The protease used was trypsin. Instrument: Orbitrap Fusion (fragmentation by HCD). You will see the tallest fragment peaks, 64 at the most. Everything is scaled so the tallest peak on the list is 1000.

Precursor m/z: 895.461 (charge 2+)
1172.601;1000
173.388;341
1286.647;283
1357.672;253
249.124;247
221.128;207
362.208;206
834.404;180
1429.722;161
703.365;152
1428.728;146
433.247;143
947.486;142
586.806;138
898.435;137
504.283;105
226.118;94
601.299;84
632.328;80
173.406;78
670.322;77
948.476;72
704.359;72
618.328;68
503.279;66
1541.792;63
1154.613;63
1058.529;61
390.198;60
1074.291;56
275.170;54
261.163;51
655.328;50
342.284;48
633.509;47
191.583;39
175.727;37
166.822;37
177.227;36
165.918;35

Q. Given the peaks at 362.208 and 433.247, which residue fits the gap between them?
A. The gap amounts to 71.039; the matching residue is alanine (A) at residue mass 71.037.

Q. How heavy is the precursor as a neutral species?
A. 1788.907 Da, which is the difference m/z − 1.00728 multiplied by 2.

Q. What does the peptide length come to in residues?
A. Length: 16 residues.

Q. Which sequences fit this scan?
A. TFLAANPQLMAELDQK
ID confidence: very high, 99%

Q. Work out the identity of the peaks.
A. y10 (1172.601); y11 (1286.647); y12 (1357.672); b2 (249.124); a2 (221.128); b3 (362.208); y7 (834.404); y13 13C (1429.722); y6 (703.365); y13 (1428.728); b4 (433.247); y8 (947.486); y10(2+) (586.806); b5 (504.283); internal-PQ (226.118); b6-NH3 (601.299); y5 (632.328); internal-PQLMAE (670.322); b6 (618.328); y4 (503.279); y14 (1541.792); y9-NH3 (1058.529); y3 (390.198); y2 (275.170); internal-FL (261.163)

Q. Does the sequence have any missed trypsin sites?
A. No missed sites.

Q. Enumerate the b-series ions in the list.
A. b2, b3, b4, b5 and b6.

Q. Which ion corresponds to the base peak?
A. m/z 1172.601, ion y10, the last 10 residues (PQLMAELDQK), charge 1+.

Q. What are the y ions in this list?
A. y2, y3, y4, y5, y6, y7, y8, y10, y11, y12, y13 and y14.